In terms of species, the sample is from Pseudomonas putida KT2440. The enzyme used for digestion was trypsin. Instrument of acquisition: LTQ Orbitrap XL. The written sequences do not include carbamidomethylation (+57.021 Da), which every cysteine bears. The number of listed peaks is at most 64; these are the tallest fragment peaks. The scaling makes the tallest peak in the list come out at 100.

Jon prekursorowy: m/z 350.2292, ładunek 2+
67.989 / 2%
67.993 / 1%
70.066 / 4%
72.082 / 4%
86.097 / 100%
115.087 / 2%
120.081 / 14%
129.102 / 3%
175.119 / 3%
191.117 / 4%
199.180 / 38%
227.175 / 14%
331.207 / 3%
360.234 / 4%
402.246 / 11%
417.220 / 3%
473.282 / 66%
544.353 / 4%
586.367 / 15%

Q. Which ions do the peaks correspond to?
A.
72.082: Imm-V
86.097: Imm-L/I
175.119: y1
199.180: a2
227.175: b2
331.207: y3
402.246: y4
473.282: y5
586.367: y6

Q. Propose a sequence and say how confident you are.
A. ILAAVGR (confidence 98%)

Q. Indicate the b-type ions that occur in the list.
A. b2.

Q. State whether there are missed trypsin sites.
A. It has none.